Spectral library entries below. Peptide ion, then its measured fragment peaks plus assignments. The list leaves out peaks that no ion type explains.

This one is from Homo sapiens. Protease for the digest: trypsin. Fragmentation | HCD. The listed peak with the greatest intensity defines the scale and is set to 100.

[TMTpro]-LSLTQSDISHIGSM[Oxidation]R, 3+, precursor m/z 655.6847
110.071	100	immonium H
175.119	23	y1
201.123	11	int(SL)
225.098	26	int(SH)
230.113	16	int(TQ)
305.215	12	cleaved tag
326.680	17	y6-CH4SO++
338.182	13	int(ISH)
358.678	14	y6++
402.210	74	y4-CH4SO
418.300	45	b1
466.207	34	y4
487.320	16	b2-H2O
505.331	89	b2
515.292	69	y5-CH4SO
579.291	24	y5
590.421	16	a3
600.405	17	b3-H2O
618.415	100	b3
652.351	48	y6-CH4SO
701.453	30	b4-H2O
716.349	14	y6
719.462	55	b4
739.382	95	y7-CH4SO
803.381	26	y7
847.520	14	b5
852.466	34	y8-CH4SO
967.492	25	y9-CH4SO
1049.579	63	b7
1054.525	46	y10-CH4SO
1162.663	11	b8
1182.582	16	y11-CH4SO
1249.697	13	b9
1283.631	17	y12-CH4SO
Confidence in the match: 0.99

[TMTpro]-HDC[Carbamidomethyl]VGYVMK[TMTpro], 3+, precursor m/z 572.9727
110.071	6	immonium H
136.075	46	immonium Y
221.640	23	b1++
279.154	40	b2++
305.214	8	cleaved tag
359.169	100	b3++
408.703	18	b4++
414.278	7	a1
437.214	66	b5++
442.273	19	b1
451.320	49	y1
557.300	41	b2
582.360	75	y2
681.428	28	y3
689.334	9	a3
717.330	19	b3
788.403	5	a4
816.398	6	b4
844.491	7	y4
873.419	25	b5
901.512	13	y5
1008.486	5	a6
1036.482	5	b6
Confidence in the match: 0.99

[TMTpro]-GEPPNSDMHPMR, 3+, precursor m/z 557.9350
110.071	37	immonium H
175.119	19	y1
212.103	3	int(PN)
235.119	3	int(HP)
269.106	5	int(MH)
270.639	6	y4++
289.132	3	y2-NH3
305.215	2	cleaved tag
306.160	3	y2
309.155	4	int(PPN)
336.159	3	y5++
362.237	16	b1
385.201	2	y3-H2O
386.185	9	y3-NH3
403.211	42	y3
463.284	17	a2
473.268	7	b2-H2O
491.279	100	b2
511.212	6	int(PPNSD)
540.269	15	y4
542.736	4	y9++
582.750	2	y10-NH3++
588.330	16	b3
591.261	6	y10++
671.309	24	y5
786.334	8	y6
873.367	13	y7
970.384	4	y8-NH3
987.410	14	y8
1001.482	7	b7
1067.438	5	y9-NH3
1084.463	17	y9
1181.513	4	y10
Confidence in the match: 0.99

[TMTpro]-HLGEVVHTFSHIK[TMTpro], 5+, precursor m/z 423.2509
110.071	100	immonium H
120.081	7	immonium F
159.076	10	int(GE-CO)
187.072	6	int(GE)
221.641	10	b1++
239.114	4	int(HT)
286.140	4	int(GEV)
305.216	14	cleaved tag
306.694	6	b3++
351.236	4	y3++
371.215	21	b4++
414.280	7	a1
420.750	10	b5++
442.275	26	b1
451.322	43	y1
555.362	4	b2
564.406	13	y2
580.335	4	b8-H2O++
589.334	3	b8++
741.424	6	b4
840.491	5	b5
939.558	5	b6
Confidence in the match: 0.99